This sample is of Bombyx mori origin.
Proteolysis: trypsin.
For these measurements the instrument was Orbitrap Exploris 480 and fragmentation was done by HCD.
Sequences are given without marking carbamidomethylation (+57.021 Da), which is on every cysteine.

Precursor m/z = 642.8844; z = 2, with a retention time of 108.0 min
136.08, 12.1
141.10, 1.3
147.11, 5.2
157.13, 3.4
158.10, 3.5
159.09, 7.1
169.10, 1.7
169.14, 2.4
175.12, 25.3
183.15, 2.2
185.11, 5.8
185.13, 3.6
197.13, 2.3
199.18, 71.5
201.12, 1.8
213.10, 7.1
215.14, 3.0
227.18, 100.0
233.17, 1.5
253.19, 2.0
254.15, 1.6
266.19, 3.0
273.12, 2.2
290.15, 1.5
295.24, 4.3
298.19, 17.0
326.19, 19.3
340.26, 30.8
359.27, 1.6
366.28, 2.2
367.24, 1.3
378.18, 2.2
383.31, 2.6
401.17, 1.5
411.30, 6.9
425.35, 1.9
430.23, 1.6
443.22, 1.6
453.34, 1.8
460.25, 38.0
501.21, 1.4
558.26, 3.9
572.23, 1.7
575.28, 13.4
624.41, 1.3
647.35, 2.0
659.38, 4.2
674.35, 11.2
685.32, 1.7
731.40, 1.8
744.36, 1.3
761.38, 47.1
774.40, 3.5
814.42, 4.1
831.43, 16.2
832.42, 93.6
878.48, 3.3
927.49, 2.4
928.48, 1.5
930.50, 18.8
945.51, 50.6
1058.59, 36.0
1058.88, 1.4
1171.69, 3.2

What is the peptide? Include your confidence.
LLLLASVDGLDR
Chance of being right: 99%

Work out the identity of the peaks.
y1: 175.12
y2: 290.15
y4: 460.25
y5: 575.28
y6: 674.35
y7: 761.38
y8: 832.42
y9: 945.51
y10: 1058.59
b2: 227.18
b3: 340.26
b4: 453.34
y1-NH3: 158.10
y2-NH3: 273.12
y4-NH3: 443.22
y5-NH3: 558.26
y7-NH3: 744.36
y8-H2O: 814.42
y9-H2O: 927.49
y9-NH3: 928.48
a2: 199.18
a4: 425.35
int LA-CO: 157.13
int LA: 185.13
int LLLA: 411.30

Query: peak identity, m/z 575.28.
m/z 575.28 is y5: the last 5 residues (DGLDR), charge 1+.

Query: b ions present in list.
b2, b3 and b4.